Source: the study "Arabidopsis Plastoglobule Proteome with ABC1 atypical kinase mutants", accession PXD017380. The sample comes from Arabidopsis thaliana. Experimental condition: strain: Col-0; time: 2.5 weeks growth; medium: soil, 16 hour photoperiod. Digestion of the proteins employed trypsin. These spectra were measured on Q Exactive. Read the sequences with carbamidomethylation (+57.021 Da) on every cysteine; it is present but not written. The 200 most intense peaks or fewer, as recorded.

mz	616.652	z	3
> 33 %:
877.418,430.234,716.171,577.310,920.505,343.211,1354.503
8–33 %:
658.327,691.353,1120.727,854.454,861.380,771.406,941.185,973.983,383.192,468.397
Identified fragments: y3 at 343.21, y5 at 577.31, y6 at 691.35, y8 at 877.42, b6 at 658.33, b7 at 771.41, b8-H2O at 854.45, int(PGID) at 383.19
Putative peptide: FPGIDQITVGENFSPAR
Confidence in the match: probable, 90%
Elemental formula: C83H126N22O26
Monoisotopic mass: 1846.9214 Da
Matched intensity: 50%
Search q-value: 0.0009
Precursor neutral mass: 1846.934 Da